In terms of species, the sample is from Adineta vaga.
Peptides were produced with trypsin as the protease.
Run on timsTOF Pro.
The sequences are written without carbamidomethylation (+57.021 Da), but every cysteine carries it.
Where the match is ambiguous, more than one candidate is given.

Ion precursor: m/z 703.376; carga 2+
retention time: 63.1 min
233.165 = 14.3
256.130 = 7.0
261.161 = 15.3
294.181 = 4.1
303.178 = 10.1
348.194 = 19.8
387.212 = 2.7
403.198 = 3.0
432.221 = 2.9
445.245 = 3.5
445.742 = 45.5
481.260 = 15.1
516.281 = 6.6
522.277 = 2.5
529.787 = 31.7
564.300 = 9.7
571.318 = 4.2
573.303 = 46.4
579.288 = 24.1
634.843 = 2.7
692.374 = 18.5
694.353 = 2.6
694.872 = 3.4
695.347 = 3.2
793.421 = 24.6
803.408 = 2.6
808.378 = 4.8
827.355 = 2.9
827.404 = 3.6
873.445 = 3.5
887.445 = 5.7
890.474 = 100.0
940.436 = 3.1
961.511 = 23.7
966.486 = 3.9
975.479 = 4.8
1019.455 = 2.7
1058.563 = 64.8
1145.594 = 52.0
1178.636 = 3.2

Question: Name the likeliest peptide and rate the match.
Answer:
1. FISPAPTIFEQR (confidence 99%)

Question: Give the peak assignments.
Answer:
- 233.165: a2
- 256.130: int. SPA
- 261.161: b2
- 303.178: y2
- 348.194: b3
- 432.221: y3
- 445.245: b4
- 445.742: y7 2+
- 481.260: y8 2+
- 516.281: b5
- 529.787: y9 2+
- 564.300: y10-H2O 2+
- 573.303: y10 2+
- 579.288: y4
- 692.374: y5
- 694.872: prec-NH3 2+
- 793.421: y6
- 873.445: y7-NH3
- 890.474: y7
- 961.511: y8
- 1058.563: y9
- 1145.594: y10